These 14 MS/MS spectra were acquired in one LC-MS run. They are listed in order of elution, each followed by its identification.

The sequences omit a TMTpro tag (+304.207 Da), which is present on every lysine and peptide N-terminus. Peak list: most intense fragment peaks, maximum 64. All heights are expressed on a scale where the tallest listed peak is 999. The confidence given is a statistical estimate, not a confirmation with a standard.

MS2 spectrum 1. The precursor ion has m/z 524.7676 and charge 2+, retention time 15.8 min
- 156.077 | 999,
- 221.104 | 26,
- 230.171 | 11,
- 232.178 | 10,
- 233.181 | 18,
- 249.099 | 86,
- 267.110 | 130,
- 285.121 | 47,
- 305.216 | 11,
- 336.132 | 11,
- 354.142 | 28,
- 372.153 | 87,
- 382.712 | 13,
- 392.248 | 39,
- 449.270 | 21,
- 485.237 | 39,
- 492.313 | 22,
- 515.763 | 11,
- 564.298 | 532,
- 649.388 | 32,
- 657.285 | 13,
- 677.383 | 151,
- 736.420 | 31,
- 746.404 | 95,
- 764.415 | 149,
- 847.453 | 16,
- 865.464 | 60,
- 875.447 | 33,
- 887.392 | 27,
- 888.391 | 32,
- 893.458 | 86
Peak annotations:
y1 156.077
y2-H2O 267.110
y2 285.121
tag ion 305.216
y3-H2O 354.142
y3 372.153
b1 392.248
b2 449.270
y4 485.237
prec-H2O²⁺ 515.763
b3 564.298
a4 649.388
y6 657.285
b4 677.383
a5 736.420
b5-H2O 746.404
b5 764.415
a6 865.464
b6-H2O 875.447
b6 893.458
First choice: SGDISEH (0.99)
Mass error: +4.7 ppm

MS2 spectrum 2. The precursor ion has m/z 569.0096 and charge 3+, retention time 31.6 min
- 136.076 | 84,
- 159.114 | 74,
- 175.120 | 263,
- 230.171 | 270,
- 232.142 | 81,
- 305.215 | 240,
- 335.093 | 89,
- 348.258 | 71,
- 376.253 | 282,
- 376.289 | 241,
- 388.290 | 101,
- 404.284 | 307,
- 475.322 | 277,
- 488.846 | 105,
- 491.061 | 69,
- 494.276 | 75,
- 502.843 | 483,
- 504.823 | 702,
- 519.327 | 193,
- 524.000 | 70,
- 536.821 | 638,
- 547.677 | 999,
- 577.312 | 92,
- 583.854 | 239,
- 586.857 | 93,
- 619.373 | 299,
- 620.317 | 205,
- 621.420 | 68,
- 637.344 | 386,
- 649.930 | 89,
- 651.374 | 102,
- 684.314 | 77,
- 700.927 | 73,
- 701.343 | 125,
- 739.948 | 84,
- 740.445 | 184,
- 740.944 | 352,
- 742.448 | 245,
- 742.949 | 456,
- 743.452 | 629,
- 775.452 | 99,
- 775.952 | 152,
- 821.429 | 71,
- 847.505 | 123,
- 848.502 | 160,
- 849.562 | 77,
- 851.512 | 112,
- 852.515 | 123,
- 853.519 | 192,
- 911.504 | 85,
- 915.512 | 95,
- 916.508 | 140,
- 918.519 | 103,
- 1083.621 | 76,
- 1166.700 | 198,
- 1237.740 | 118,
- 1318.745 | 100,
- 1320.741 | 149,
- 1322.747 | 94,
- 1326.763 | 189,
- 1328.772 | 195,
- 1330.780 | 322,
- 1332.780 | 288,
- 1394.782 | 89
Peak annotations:
y1 175.120
y2 232.142
tag ion 305.215
a1 376.289
b1 404.284
b2 475.322
b4²⁺ 502.843
prec-CH4SO³⁺ 547.677
y9-CH4SO²⁺ 619.373
y6-CH4SO 637.344
y9²⁺ 651.374
y6-NH3 684.314
y6 701.343
y8-CH4SO 1166.700
y9-CH4SO 1237.740
First choice: VAPKPPQM(+15.99)GR (0.99)
Mass error: +4.0 ppm

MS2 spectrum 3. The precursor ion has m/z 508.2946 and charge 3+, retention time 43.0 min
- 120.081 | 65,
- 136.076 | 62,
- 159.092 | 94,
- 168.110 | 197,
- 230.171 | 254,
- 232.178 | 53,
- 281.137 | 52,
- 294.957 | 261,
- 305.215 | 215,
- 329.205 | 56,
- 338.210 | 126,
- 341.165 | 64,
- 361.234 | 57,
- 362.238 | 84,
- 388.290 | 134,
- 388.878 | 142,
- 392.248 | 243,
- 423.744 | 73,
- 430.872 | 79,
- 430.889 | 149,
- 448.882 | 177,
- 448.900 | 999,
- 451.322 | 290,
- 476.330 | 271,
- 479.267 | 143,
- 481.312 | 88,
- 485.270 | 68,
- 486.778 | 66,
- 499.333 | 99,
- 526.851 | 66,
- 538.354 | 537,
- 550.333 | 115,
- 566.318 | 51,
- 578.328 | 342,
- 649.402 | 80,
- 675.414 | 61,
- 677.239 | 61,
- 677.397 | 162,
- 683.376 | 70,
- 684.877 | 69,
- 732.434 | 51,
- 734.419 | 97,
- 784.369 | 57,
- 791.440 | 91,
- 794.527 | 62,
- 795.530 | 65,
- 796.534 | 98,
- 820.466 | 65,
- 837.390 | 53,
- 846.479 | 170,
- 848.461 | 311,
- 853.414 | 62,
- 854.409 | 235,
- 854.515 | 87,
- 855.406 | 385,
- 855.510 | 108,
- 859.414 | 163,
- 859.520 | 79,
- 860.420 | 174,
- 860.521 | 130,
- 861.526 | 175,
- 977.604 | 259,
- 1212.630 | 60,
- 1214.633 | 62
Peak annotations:
imm(W) 159.092
tag ion 305.215
y3-H2O²⁺ 329.205
y3²⁺ 338.210
b1 392.248
y6²⁺ 423.744
y1 451.322
y2 538.354
a2 550.333
y8²⁺ 566.318
b2 578.328
a3 649.402
y3 675.414
b3 677.397
y4 732.434
b4 734.419
b5 791.440
a6 820.466
y6 846.479
b6 848.461
First choice: SWVGGGHSK (0.99)
Mass error: +4.6 ppm

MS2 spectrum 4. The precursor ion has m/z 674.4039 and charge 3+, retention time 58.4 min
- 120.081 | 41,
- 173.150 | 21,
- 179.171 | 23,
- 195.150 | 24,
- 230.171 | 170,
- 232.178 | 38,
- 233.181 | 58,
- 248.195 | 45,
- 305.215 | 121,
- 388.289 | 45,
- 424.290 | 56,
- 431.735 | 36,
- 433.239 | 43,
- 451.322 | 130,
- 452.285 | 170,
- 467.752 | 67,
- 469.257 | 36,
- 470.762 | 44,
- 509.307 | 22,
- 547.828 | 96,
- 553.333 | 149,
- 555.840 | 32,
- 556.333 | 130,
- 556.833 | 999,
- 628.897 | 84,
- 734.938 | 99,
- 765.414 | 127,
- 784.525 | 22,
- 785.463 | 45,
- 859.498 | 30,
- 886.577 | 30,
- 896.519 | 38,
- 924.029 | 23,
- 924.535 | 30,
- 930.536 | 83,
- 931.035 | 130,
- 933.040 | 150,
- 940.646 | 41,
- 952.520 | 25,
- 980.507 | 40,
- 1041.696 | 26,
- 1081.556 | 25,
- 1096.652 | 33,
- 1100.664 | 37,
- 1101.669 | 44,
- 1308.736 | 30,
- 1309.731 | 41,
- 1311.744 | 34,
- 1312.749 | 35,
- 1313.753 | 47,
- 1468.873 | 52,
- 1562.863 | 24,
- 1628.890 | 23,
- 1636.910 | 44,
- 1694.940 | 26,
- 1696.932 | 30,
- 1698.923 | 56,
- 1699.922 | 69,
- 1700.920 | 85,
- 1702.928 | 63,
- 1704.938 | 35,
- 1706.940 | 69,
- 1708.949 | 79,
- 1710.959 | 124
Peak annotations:
imm(F) 120.081
tag ion 305.215
a1 424.290
y1 451.322
b1 452.285
b2 553.333
y6²⁺ 628.897
y8²⁺ 734.938
b4 765.414
y9²⁺ 785.463
y3 940.646
b6 980.507
y4 1041.696
b7 1081.556
y8 1468.873
First choice: FTPDSQTGKK (0.99)
Mass error: +6.1 ppm

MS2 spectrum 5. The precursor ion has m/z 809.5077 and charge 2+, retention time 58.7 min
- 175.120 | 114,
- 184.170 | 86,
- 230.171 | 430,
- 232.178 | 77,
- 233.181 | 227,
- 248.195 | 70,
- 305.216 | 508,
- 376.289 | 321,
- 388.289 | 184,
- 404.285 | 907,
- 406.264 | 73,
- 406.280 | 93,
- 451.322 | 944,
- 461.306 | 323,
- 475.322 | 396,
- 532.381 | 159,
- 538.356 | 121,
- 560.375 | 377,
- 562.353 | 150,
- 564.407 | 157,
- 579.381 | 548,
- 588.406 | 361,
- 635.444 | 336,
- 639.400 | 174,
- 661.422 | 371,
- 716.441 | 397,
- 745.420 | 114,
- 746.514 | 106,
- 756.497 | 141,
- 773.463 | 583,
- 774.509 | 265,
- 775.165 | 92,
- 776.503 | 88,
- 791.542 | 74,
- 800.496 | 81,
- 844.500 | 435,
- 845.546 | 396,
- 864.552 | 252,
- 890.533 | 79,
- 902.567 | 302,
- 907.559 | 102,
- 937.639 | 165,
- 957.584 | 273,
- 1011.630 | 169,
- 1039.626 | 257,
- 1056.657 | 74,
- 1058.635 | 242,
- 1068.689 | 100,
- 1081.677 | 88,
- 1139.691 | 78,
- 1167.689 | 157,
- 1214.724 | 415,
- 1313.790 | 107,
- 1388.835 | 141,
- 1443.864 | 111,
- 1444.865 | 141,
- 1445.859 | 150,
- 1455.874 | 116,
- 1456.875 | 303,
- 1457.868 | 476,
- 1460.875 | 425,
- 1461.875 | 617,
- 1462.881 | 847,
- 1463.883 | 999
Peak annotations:
tag ion 305.216
a1 376.289
b1 404.285
y1 451.322
b2 461.306
a3 532.381
b3 560.375
y2-NH3 562.353
y2 579.381
b4 661.422
y3 716.441
a5 746.514
b5-H2O 756.497
y4 773.463
b5 774.509
prec-H2O²⁺ 800.496
y5 844.500
b6 845.546
b7 902.567
y6 957.584
a8 1011.630
b8 1039.626
y7 1058.635
y8-H2O 1139.691
b9 1167.689
y9 1214.724
First choice: VGVTLAGHQK (0.99)
Mass error: +9.2 ppm

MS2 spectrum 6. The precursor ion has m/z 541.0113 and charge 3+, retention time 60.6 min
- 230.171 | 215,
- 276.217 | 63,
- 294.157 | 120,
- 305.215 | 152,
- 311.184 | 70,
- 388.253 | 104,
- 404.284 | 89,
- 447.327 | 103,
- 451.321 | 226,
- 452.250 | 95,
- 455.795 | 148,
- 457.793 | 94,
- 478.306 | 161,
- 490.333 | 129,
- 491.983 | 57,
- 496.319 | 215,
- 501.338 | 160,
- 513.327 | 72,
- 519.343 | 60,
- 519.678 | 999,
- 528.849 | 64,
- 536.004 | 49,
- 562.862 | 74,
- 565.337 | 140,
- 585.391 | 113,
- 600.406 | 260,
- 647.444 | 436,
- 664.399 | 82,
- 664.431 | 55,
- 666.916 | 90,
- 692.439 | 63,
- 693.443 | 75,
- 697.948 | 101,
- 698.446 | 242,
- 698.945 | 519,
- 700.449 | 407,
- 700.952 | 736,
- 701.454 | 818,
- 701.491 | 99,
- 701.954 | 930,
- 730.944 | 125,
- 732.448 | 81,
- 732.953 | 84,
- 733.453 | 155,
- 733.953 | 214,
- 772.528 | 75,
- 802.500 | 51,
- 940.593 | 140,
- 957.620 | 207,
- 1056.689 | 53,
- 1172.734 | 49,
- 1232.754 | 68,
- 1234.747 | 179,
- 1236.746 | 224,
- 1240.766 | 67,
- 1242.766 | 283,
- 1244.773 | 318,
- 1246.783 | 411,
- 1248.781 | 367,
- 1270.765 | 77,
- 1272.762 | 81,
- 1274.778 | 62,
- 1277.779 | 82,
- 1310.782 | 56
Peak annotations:
tag ion 305.215
y1 451.321
b1 452.250
b2-CH4SO 501.338
prec-CH4SO³⁺ 519.678
y7²⁺ 528.849
b2 565.337
y8²⁺ 585.391
b3-CH4SO 600.406
y3 647.444
b3 664.399
y6-NH3 940.593
y6 957.620
y7 1056.689
First choice: M(+15.99)LVPGRPVK (0.90)
Mass error: +4.8 ppm

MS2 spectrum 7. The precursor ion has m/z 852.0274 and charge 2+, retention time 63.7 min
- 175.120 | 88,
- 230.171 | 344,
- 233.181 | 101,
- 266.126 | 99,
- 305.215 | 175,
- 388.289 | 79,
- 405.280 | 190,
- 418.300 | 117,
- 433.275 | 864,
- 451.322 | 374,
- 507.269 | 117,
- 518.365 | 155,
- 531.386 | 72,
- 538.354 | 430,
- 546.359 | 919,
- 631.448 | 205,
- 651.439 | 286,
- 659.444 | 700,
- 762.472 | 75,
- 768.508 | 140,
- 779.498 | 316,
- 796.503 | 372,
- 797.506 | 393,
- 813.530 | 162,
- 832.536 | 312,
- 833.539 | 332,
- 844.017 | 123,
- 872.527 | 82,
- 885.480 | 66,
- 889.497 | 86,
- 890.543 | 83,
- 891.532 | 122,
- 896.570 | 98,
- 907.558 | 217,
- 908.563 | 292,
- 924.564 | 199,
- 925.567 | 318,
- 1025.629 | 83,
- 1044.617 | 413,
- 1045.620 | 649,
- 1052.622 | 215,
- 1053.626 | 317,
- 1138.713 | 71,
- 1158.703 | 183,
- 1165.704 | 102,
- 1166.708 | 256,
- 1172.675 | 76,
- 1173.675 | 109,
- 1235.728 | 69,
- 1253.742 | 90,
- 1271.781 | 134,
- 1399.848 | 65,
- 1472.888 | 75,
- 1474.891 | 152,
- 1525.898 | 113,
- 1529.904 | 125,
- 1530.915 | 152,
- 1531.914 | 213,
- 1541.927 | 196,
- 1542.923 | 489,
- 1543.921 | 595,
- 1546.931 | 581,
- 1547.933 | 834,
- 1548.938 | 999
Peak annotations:
tag ion 305.215
a1 405.280
b1 433.275
y1 451.322
int(IHQQ) 507.269
a2 518.365
y2 538.354
b2 546.359
a3 631.448
y3 651.439
b3 659.444
y4-NH3 762.472
a4 768.508
y4 779.498
b4 796.503
a5 896.570
y5 907.558
b5 924.564
y6 1044.617
b6 1052.622
b7 1165.704
First choice: QLIHQQLSK (0.99)
Mass error: +0.9 ppm

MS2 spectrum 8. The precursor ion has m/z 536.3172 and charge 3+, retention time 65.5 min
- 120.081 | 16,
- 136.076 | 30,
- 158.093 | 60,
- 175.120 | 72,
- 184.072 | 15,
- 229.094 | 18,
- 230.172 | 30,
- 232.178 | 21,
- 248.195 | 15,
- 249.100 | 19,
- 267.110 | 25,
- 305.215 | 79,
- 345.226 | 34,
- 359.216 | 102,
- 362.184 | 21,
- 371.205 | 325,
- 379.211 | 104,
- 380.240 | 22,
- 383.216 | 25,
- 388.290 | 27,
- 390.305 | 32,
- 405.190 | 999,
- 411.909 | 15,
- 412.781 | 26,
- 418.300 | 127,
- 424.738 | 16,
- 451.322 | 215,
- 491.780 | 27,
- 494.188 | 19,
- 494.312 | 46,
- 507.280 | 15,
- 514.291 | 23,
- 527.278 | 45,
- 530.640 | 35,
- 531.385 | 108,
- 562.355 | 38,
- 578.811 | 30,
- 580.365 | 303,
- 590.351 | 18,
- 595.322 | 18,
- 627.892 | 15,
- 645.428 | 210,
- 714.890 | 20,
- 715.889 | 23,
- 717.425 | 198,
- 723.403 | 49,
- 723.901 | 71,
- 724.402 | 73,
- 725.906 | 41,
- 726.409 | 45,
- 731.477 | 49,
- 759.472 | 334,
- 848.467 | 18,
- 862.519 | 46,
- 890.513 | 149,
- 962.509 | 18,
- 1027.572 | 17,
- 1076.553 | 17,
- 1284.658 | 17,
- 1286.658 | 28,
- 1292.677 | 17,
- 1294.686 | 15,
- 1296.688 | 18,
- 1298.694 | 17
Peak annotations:
int(NN) 229.094
int(HE-H2O) 249.100
int(HE) 267.110
tag ion 305.215
y3²⁺ 359.216
a1 390.305
b1 418.300
y4²⁺ 424.738
y1 451.322
b6²⁺ 514.291
prec-NH3³⁺ 530.640
b2 531.385
y2-H2O 562.355
b7²⁺ 578.811
y2 580.365
y7²⁺ 595.322
b3 645.428
y3 717.425
a4 731.477
b4 759.472
y4 848.467
a5 862.519
b5 890.513
y5 962.509
b6 1027.572
y6 1076.553
First choice: LLNNMHEK (0.99)
Mass error: +8.7 ppm

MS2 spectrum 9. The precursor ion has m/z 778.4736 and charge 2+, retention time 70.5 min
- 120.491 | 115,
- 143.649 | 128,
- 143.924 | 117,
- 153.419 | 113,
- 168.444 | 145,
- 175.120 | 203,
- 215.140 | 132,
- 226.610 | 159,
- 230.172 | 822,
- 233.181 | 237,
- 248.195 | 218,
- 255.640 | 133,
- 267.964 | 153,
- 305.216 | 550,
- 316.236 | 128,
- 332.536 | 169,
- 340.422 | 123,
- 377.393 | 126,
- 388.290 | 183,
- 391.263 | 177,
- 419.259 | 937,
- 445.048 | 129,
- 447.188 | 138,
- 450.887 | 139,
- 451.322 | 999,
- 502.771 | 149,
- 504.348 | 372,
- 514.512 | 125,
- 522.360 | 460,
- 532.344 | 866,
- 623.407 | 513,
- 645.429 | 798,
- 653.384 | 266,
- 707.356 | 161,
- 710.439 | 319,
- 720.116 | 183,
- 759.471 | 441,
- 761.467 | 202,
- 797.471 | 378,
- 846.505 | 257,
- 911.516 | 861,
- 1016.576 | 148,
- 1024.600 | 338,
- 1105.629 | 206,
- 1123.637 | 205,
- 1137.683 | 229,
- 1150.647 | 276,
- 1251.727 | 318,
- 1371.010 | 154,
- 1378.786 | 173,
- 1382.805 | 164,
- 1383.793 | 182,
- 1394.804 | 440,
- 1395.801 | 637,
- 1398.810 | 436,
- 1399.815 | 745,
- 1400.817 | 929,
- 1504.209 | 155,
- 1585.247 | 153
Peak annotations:
tag ion 305.216
a1 391.263
b1 419.259
y1 451.322
a2 504.348
y2 522.360
b2 532.344
y3 623.407
b3 645.429
y4 710.439
b4 759.471
y5 797.471
b5 846.505
y6 911.516
b7-H2O 1016.576
y7 1024.600
b8 1105.629
y8 1137.683
First choice: NLLNSSTAK (0.99)
Mass error: +6.4 ppm

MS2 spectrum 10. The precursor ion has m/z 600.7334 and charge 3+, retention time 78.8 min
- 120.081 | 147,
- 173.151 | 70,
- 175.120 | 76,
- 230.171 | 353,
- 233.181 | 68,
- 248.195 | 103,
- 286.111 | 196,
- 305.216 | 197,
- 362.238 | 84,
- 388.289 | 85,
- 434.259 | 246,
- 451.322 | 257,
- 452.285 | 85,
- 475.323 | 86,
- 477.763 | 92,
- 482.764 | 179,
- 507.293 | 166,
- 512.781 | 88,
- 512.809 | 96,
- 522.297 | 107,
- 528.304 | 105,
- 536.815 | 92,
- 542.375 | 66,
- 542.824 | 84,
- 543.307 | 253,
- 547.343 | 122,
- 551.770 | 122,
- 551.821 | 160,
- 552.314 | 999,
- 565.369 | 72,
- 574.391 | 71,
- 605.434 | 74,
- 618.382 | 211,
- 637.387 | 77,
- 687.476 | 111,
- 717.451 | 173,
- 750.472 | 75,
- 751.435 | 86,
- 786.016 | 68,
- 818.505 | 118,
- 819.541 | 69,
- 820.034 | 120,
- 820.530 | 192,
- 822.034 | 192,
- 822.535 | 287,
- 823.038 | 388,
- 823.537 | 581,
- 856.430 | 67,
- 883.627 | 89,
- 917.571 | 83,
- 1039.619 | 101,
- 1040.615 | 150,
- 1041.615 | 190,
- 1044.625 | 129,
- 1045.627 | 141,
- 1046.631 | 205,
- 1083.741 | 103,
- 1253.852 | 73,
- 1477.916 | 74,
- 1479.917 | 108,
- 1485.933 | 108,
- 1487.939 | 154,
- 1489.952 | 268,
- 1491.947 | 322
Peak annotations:
tag ion 305.216
b1 434.259
y1 451.322
y4²⁺ 542.375
b2 547.343
b3 618.382
b4 717.451
b5 818.505
y2 883.627
b6 917.571
y4 1083.741
y6 1253.852
First choice: EIAVTVKK (0.99)
Mass error: +4.5 ppm

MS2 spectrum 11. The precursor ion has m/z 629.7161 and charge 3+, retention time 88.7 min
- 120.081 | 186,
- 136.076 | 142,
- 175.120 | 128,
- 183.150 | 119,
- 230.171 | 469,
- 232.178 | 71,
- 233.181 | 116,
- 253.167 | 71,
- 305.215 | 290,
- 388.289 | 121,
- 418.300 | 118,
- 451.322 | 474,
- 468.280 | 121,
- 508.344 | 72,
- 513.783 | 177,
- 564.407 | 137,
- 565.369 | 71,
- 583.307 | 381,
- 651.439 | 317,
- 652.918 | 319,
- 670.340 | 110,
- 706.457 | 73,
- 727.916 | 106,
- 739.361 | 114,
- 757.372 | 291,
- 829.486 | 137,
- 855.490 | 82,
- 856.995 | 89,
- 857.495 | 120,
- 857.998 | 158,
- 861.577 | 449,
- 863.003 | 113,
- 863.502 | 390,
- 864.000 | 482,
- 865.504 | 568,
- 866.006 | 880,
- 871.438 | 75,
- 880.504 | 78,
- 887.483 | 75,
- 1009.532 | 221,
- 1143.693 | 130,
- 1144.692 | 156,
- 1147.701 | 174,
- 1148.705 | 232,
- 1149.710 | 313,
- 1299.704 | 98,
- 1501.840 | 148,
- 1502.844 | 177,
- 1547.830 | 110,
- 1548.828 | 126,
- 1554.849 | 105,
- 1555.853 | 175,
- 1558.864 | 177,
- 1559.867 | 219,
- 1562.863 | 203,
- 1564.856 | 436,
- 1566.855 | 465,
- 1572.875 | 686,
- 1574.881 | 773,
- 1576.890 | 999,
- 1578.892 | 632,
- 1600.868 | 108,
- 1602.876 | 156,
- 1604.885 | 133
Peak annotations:
imm(Y) 136.076
tag ion 305.215
y1 451.322
b1 468.280
b6²⁺ 513.783
y2 564.407
b2 583.307
y3 651.439
y9²⁺ 652.918
b3 670.340
b4-H2O 739.361
b4 757.372
y5 861.577
b6-NH3 1009.532
First choice: YDSSLRPLSIK (0.99)
Mass error: +7.5 ppm

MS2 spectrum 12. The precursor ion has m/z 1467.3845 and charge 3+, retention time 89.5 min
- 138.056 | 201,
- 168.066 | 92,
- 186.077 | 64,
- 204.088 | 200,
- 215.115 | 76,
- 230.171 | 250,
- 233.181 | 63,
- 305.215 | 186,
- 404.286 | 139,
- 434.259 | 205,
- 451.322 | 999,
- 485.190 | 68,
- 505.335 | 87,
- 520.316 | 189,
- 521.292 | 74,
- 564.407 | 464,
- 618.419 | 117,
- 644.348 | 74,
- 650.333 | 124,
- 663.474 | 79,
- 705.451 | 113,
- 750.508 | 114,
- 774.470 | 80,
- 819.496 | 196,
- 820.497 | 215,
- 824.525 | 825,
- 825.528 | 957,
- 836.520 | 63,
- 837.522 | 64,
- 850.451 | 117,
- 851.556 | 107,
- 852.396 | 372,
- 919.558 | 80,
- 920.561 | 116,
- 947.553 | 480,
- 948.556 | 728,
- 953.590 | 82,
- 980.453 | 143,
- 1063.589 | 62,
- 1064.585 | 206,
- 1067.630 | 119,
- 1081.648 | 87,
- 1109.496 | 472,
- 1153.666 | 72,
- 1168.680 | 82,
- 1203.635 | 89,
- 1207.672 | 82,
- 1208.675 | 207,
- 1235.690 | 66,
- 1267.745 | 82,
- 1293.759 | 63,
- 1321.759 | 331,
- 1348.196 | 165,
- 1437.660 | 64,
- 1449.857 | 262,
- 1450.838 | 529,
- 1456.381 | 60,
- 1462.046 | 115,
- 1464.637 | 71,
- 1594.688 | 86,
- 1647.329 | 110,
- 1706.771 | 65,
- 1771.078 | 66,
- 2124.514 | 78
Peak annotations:
tag ion 305.215
b1 434.259
y1 451.322
int(EPEE) 485.190
b2 521.292
y2 564.407
b3 650.333
y3 663.474
y4 750.508
y5 851.556
b5 852.396
b6 980.453
y7 1081.648
b7 1109.496
y8 1168.680
b10 1464.637
b12 1706.771
First choice: ESESDQEPEEEIGMTSEKNDETESTETSVLK (0.99)
Mass error: +6.0 ppm

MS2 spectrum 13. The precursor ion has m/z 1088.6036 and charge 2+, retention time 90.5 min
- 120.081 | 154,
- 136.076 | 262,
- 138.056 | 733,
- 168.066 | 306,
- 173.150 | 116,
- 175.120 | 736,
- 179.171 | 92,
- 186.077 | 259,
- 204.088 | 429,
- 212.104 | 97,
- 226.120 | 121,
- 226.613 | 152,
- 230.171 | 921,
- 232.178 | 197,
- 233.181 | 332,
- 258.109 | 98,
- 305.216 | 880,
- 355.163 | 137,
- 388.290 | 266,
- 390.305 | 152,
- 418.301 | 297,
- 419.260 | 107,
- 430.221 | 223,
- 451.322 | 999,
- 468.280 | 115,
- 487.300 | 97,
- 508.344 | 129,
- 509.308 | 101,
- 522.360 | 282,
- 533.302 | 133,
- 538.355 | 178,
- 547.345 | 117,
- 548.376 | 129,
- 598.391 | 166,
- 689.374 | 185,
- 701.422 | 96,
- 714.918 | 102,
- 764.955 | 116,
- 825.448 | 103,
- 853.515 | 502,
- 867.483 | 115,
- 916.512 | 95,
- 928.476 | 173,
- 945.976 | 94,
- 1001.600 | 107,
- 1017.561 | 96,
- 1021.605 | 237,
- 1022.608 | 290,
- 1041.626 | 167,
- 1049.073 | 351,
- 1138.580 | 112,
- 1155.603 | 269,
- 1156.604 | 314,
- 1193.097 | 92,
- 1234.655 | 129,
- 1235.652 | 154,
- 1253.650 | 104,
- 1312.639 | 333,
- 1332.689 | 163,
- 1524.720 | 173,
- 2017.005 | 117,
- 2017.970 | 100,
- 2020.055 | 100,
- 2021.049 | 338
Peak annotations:
imm(F) 120.081
tag ion 305.216
y1 451.322
b2 509.308
y2 598.391
y14-H2O²⁺ 825.448
y5 853.515
b7 928.476
y7 1021.605
y7+i 1022.608
b9-NH3 1138.580
b9 1155.603
b9+i 1156.604
b10-H2O 1234.655
b10-H2O+i 1235.652
First choice: GFGTSSSLNPAPSAFK (0.90)
Mass error: +4.8 ppm

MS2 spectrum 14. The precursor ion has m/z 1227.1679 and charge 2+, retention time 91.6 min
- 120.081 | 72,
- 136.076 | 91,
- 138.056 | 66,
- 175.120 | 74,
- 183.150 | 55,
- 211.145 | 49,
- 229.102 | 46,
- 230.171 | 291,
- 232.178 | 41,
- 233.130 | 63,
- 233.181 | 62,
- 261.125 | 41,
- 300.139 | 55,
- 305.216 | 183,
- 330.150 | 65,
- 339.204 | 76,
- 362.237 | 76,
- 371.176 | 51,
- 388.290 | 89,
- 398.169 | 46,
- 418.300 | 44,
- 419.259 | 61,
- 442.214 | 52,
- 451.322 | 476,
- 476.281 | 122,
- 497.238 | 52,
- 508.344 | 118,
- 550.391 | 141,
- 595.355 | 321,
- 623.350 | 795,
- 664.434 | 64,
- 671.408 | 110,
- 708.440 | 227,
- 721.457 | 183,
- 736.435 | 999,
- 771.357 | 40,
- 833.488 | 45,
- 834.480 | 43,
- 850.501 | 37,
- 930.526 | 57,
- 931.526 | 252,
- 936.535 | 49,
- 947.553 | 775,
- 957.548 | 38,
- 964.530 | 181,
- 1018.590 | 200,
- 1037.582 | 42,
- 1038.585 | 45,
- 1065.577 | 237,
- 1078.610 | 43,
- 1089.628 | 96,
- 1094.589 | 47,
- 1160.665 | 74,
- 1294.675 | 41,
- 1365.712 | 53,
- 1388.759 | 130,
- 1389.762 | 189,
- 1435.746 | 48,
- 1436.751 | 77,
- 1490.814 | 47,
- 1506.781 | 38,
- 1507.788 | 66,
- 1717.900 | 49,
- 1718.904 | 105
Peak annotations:
imm(F) 120.081
int(LP-CO) 183.150
int(LP) 211.145
int(PM) 229.102
int(PMA) 300.139
tag ion 305.216
int(PMT) 330.150
b1 362.237
int(PMAA) 371.176
int(PEGN) 398.169
b2 419.259
int(PMAAA) 442.214
y1 451.322
b3 476.281
int(PEGNV) 497.238
y2 550.391
a4 595.355
b4 623.350
y3 664.434
a5 708.440
y4 721.457
b5 736.435
b6 833.488
y5 850.501
y6-NH3 930.526
a7 936.535
y6 947.553
b7 964.530
y7 1018.590
a8 1037.582
a8+i 1038.585
b8 1065.577
y8 1089.628
y9 1160.665
y11 1388.759
y11+i 1389.762
b12 1435.746
b12+i 1436.751
b13 1506.781
b13+i 1507.788
y14 1717.900
First choice: GGGFLPMTPMAAAPEGNVK (0.99)
Mass error: +4.4 ppm

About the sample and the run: The sample is from Mus musculus. Sample conditions: run type: fraction series; material: cerebellum; fraction: 20. Proteolytic enzyme: trypsin. Mass spectrometer Orbitrap Exploris 480, fragmentation HCD.